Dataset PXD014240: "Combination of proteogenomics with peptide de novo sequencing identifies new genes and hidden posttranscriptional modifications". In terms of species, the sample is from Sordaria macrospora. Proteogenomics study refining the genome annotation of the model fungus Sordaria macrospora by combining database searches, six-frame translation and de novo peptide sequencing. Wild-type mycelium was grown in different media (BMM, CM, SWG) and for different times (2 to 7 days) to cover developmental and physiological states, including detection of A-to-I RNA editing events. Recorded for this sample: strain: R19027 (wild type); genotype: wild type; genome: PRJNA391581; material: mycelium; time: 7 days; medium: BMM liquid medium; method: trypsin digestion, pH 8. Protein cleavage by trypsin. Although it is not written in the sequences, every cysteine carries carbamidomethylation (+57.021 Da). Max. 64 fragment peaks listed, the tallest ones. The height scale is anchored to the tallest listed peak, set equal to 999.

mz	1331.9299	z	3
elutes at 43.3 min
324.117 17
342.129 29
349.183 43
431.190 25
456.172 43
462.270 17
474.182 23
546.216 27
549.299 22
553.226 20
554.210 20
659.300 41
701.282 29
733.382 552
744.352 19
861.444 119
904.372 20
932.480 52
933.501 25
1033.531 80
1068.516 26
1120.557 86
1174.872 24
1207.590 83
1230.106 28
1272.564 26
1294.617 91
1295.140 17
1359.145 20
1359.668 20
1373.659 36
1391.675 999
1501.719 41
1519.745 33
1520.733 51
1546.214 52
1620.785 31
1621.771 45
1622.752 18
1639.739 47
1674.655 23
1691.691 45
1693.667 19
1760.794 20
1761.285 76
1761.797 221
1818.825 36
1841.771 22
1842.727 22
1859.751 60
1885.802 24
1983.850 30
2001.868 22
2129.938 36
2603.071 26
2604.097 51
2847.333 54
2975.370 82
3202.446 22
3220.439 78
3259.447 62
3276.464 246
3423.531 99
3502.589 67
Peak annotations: 342.129 b3-H2O; 349.183 y3; 431.190 PFGE internal; 456.172 b4-H2O; 462.270 y4; 474.182 b4; 546.216 PFGED internal; 549.299 y5; 553.226 b5-H2O; 554.210 b5-NH3; 701.282 b6-NH3; 733.382 y7; 861.444 y8; 904.372 b8; 932.480 y9; 1033.531 y10; 1120.557 y11; 1207.590 y12; 1230.106 y25^2+; 1294.617 y13; 1359.145 y27^2+; 1373.659 y14-H2O; 1391.675 y14; 1501.719 y15-H2O; 1519.745 y15; 1620.785 y16; 1674.655 b14-NH3; 1760.794 y34^2+; 1761.285 y34^2+ M+1; 1761.797 y34^2+ M+2; 1842.727 b16-NH3; 1859.751 b16; 2603.071 b24; 2975.370 y29; 3202.446 y31-NH3; 3259.447 y32-NH3; 3276.464 y32; 3423.531 y33; 3502.589 y34-H2O
Sequence: ETENPFGEDEEEERPAPASTSATQPSSSTAQPSSLSSR
Probability: 0.99
Mods: none
Chemical formula: C162H253N47O71
Calculated mass: 3992.7631 Da
Mass error: +1.2 ppm
Cleavages seen: 21 of 37
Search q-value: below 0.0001
Taxon: Sordaria macrospora
Observed mass: 3992.768 Da
Stretches of unproven order: E1-N4, G7-E8, R14-A16, P17-A22, P32-S33, S36-R38